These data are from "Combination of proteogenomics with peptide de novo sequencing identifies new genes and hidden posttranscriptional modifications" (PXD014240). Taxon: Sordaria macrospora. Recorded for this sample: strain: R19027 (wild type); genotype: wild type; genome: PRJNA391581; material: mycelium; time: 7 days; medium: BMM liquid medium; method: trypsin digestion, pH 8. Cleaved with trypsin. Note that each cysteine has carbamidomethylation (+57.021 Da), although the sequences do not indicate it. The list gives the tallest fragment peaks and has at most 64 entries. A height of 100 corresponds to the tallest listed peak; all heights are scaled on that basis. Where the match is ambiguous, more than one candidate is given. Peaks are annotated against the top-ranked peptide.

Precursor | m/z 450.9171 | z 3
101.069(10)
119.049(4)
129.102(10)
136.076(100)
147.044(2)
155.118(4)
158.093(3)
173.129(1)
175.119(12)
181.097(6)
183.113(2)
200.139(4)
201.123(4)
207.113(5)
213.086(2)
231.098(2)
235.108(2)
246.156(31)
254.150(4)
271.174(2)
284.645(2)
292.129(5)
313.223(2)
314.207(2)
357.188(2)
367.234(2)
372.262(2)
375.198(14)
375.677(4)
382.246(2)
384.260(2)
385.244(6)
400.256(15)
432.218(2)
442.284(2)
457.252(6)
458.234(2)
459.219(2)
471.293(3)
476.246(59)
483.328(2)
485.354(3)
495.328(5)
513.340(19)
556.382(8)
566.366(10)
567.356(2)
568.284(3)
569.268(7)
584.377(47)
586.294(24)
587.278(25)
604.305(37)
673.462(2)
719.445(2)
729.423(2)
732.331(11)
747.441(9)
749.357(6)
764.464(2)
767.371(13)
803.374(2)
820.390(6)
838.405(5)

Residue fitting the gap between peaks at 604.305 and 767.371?
A difference of 163.066 is observed; it matches tyrosine (Y), residue mass 163.063.

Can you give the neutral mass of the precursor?
Neutral mass = 3 × (m/z − 1.00728) = 1349.729 Da.

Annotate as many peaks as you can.
m/z 101.069: imm Q
m/z 136.076: imm Y
m/z 158.093: y1-NH3
m/z 173.129: int TV-CO
m/z 175.119: y1
m/z 183.113: b2-NH3
m/z 200.139: b2
m/z 201.123: int TV
m/z 207.113: int AY-CO
m/z 213.086: int TE-H2O
m/z 231.098: int TE
m/z 235.108: int AY
m/z 246.156: y2
m/z 292.129: int YQ
m/z 314.207: int TVL
m/z 357.188: y3-H2O
m/z 372.262: a4
m/z 375.198: y3
m/z 375.677: y6-NH3 2+
m/z 382.246: b4-H2O
m/z 385.244: int ATVL
m/z 400.256: b4
m/z 458.234: y4-H2O
m/z 459.219: y4-NH3
m/z 476.246: y4
m/z 495.328: b5-H2O
m/z 513.340: b5
m/z 556.382: a6
m/z 566.366: b6-H2O
m/z 584.377: b6
m/z 586.294: y5-H2O
m/z 587.278: y5-NH3
m/z 604.305: y5
m/z 719.445: a7
m/z 729.423: b7-H2O
m/z 747.441: b7
m/z 749.357: y6-H2O
m/z 767.371: y6
m/z 820.390: y7-H2O
m/z 838.405: y7

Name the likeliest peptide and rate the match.
* KATVLAYQTEAR (99%)

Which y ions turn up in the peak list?
y1, y2, y3, y4, y5, y6 and y7.